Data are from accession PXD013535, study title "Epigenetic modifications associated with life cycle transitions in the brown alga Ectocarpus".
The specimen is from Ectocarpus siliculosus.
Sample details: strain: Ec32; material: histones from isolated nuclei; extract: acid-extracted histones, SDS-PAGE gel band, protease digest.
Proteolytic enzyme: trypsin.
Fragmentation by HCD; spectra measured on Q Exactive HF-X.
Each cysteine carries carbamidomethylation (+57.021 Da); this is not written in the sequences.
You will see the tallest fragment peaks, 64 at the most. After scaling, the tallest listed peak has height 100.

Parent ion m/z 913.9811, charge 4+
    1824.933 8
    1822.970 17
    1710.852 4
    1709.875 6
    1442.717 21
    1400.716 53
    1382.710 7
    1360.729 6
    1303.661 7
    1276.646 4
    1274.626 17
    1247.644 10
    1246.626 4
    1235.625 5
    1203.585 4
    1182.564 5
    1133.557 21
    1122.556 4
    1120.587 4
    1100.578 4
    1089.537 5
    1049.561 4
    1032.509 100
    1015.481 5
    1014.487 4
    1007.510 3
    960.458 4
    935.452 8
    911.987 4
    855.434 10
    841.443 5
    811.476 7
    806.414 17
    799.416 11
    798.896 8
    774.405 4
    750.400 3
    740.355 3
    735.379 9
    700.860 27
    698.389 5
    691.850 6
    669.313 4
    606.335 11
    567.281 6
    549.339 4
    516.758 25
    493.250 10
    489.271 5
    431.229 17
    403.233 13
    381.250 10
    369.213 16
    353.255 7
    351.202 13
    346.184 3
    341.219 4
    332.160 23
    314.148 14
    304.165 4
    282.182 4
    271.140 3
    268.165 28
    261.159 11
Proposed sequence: LFLDVDAGEKDAPAPGLIPSFVPGLTPEAEIFNGR, confident
Modified residues: none; Chemical formula: C168H258N40O51; Precursor error: +3.5 ppm; Bonds covered: 22 of 34; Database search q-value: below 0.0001; Protein: CAB/ELIP/HLIP superfamily of protein (Esi_0256_0036, D7FTS3); Organism: Ectocarpus siliculosus; Measured neutral mass: 3651.895 Da; Order taken from the database: L1-F2, L3-D4, V5-A7, G8-E9, K10-D11, P13-A14, P15-G16, P19-F21, N33-R35
Explained peaks: y3 (346.184), y4 (493.250), y5 (606.335), y6 (735.379), y7 (806.414), y8 (935.452), y9 (1032.509), y9++ (516.758), y10 (1133.557), y10++ (567.281), y11 (1246.626), y12 (1303.661), y13 (1400.716), y13++ (700.860), y14++ (750.400), b2 (261.159), b4 (489.271), b7 (774.405), b9 (960.458), b11 (1203.585), b12 (1274.626), b14 (1442.717), b16++ (798.896), b17 (1709.875), b17++ (855.434), b18 (1822.970), b18++ (911.987), y9-H2O (1014.487), y9-NH3 (1015.481), y13-H2O (1382.710), y13-H2O++ (691.850), internal PGL (268.165), internal PSF-H2O (314.148), internal PSF (332.160), internal PGLT (369.213), internal PGLI (381.250), internal PSFV (431.229), internal PAPGLI (549.339)